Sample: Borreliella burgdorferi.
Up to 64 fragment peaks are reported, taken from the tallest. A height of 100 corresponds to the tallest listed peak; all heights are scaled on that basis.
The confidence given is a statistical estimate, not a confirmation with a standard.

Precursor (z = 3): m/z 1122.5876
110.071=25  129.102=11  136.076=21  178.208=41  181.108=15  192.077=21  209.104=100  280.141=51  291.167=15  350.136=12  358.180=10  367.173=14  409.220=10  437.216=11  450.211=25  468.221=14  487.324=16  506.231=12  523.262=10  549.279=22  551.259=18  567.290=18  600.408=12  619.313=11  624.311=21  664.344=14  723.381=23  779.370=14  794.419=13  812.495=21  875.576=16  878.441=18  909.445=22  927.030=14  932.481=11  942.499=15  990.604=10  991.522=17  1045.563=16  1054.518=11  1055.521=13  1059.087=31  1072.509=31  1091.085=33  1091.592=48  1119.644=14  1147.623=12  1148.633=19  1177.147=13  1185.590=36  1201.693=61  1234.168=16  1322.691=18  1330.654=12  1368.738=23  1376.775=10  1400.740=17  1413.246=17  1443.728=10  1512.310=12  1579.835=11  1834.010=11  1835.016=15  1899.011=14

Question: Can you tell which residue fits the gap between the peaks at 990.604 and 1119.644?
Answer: Gap of 129.040 observed, consistent with residue mass 129.043 for glutamate (E).

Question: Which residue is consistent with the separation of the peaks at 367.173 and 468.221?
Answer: The difference is 101.048, which corresponds to threonine (T), residue mass 101.048.

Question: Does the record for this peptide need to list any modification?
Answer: Yes, it carries oxidation on M20.

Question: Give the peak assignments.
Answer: 487.324 = y_5; 600.408 = y_6 +L; 875.576 = y_8 +KF; 990.604 = y_9 +D; 1119.644 = y_10 +E; 1376.775 = y_12 +EK; 1091.085 = y_20^2+; 1147.623 = y_21^2+ +L; 209.104 = b_2 +AH; 280.141 = b_3 +A; 367.173 = b_4 +S; 468.221 = b_5 +T; 567.290 = b_6 +V; 624.311 = b_7 +G; 723.381 = b_8 +V; 794.419 = b_9 +A; 909.445 = b_10 +D; 1072.509 = b_11 +Y; 1185.590 = b_12 +L; 129.102 = y_1-18; 1834.010 = y_17-64; 1059.087 = y_20-64^2+; 450.211 = b_5-18; 549.279 = b_6-18; 181.108 = a_2; 350.136 = int ADY; 110.071 = H immonium; 136.076 = Y immonium; 1091.592 = y_20^2+ iso1; 1835.016 = y_17-64 iso1

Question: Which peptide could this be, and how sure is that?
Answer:
* AHASTVGVADYLPSVGGFLM[+15.9949]EKEDKFLGGILK (confidence 0.99)

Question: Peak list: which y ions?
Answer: y5, y6, y8, y9, y10, y12, y20 and y21.